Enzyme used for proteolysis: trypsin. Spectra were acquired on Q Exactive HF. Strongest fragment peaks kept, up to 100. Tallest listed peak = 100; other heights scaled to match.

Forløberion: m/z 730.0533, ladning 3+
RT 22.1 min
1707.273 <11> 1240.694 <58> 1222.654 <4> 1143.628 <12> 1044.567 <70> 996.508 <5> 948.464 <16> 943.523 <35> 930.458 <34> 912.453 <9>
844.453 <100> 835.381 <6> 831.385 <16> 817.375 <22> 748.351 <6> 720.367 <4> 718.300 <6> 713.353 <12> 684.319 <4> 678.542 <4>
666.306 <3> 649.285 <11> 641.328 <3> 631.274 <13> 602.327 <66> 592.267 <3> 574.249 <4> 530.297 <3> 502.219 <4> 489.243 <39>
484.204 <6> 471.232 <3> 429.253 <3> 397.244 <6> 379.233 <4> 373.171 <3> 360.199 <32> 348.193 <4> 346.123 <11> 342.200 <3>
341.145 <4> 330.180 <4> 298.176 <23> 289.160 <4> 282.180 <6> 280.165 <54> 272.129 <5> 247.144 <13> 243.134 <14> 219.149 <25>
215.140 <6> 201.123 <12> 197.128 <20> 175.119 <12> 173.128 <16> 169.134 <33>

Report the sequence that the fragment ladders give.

For precursor m/z 730.0533 and charge 3+: neutral mass 2187.138 Da.

The y ladder begins at 19.018 (water plus a proton) and is read from the C-terminus:
y1 175.119: +156.101 = R
y2 289.160: +114.041 = N
y3 360.199: +71.039 = A
y4 489.243: +129.044 = E
y5 602.327: +113.084 = L/I
y7 844.453: +242.126 = a gap, perhaps E + L/I, or K + N
y8 943.523: +99.070 = V
y9 1044.567: +101.044 = T
y10 1143.628: +99.061 = V
y11 1240.694: +97.066 = P
Whole peptide (MH+) minus the last y ion: 947.45 = an open gap

The b series is read from the N-terminus and starts from a proton (1.007):
b2 247.144: +246.137 = a gap, perhaps F + V
b3 348.193: +101.049 = T
b5 592.267: +244.074 = a gap, perhaps D + E, or M(+15.99) + P
b6 649.285: +57.018 = G
b7 748.351: +99.066 = V
b8 835.381: +87.030 = S
b9 948.464: +113.083 = L/I

Sequence with mass gaps: [gap 246.137]T[gap 244.074]GVSLPVTV[gap 242.126]LEANR. I and L are not distinguished.

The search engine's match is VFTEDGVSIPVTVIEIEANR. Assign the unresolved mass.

VF weighs 246.137, for the gap of 246.137.
ED weighs 244.070, for the gap of 244.074.
IE weighs 242.127, for the gap of 242.126.
Its calculated mass is 2187.142 Da, and the precursor gives 2187.138.

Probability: 99%
Matched peaks: internal PV-CO = 169.134, internal SI-CO = 173.128, y_1 = 175.119, internal PV = 197.128, internal SI = 201.123, internal IE-CO = 215.140, a_2 = 219.149, internal IE = 243.134, b_2 = 247.144, internal SIP-H2O = 280.165, y_2 = 289.160, internal SIP = 298.176, b_3-H2O = 330.180, internal VIE = 342.200, internal TED = 346.123, b_3 = 348.193, y_3 = 360.199, internal VSIP = 397.244, y_4-H2O = 471.232, y_4 = 489.243, b_5-H2O = 574.249, b_5 = 592.267, y_5 = 602.327, b_6-H2O = 631.274, b_6 = 649.285, y_6-H2O = 713.353, b_7 = 748.351, b_8-H2O = 817.375, b_8 = 835.381, y_7 = 844.453, b_9-H2O = 930.458, y_8 = 943.523, b_9 = 948.464, y_9 = 1044.567, y_10 = 1143.628, y_11 = 1240.694